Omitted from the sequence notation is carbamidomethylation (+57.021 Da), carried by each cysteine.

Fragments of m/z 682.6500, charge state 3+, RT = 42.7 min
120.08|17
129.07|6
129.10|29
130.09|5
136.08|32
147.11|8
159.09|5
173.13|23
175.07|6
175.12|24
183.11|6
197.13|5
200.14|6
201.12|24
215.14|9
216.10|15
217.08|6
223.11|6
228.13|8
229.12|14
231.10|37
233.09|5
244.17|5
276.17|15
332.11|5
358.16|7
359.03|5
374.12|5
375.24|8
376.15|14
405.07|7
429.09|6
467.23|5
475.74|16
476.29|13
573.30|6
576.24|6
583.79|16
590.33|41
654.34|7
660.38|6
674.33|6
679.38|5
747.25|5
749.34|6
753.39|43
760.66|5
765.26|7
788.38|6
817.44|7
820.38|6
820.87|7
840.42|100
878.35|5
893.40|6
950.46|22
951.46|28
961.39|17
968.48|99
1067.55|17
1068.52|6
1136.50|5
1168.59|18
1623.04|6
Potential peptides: {"SSQSEDMLTVQSYNTVTR": "99%"}
Modified residues: none
Calculated mass: 2044.9371 Da
Error: -4.4 ppm
Share of listed intensity explained: 69%
Bond coverage: 12 of 17
Protein: Kelch-like protein 42 (KLHL42, Q9P2K6)
Position in protein: 409-426
Observed mass: 2044.928 Da
Order not fixed by the main ion series: Q3-M7
What each peak is: 175.12 = y1, 276.17 = y2, 375.24 = y3, 476.29 = y4, 590.33 = y5, 753.39 = y6, 840.42 = y7, 968.48 = y8, 1067.55 = y9, 1168.59 = y10, 175.07 = b2, 765.26 = b7, 878.35 = b8, 573.30 = y5-NH3, 950.46 = y8-H2O, 951.46 = y8-NH3, 475.74 = y8-H2O²⁺, 820.38 = y14-NH3²⁺, 747.25 = b7-H2O, 961.39 = b9-H2O, 173.13 = internal-TV-CO, 183.11 = internal-TV-H2O, 197.13 = internal-LT-H2O, 200.14 = internal-VQ-CO, 201.12 = internal-TV, 215.14 = internal-LT, 216.10 = internal-SQ, 217.08 = internal-SE, 228.13 = internal-VQ, 332.11 = internal-SED, 136.08 = immonium Y

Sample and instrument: Biological source: Homo sapiens. The protein sample was treated with trypsin for digestion. Fragmentation technique: HCD.